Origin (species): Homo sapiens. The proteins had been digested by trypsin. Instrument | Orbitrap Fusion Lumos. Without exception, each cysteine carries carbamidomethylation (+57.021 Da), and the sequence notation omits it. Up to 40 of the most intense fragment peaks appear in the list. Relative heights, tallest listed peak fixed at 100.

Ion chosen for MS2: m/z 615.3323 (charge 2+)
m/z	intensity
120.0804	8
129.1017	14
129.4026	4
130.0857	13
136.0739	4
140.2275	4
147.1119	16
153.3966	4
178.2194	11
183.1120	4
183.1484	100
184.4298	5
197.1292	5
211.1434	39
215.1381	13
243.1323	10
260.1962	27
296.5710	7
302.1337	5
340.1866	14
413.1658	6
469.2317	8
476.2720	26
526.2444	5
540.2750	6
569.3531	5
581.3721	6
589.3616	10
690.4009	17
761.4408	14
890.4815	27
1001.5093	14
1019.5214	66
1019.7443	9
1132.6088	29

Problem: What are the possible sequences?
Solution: PLEEATLSELK
Estimated probability: 99%
Other contenders: none in contention

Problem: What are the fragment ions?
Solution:
147.1119,y1
260.1962,y2
476.2720,y4
589.3616,y5
690.4009,y6
761.4408,y7
890.4815,y8
1019.5214,y9
1132.6088,y10
211.1434,b2
340.1866,b3
469.2317,b4
540.2750,b5
129.1017,y1-H2O
130.0857,y1-NH3
1001.5093,y9-H2O
183.1484,a2
197.1292,int TL-H2O
215.1381,int TL
243.1323,int LE
302.1337,int EAT

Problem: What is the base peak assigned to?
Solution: The ion a2 gives the peak at m/z 183.1484; it corresponds to the first 2 residues (PL), charge 1+, minus CO.

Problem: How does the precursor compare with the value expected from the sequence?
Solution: Calculated m/z 615.3348 implies an error of -4.1 ppm.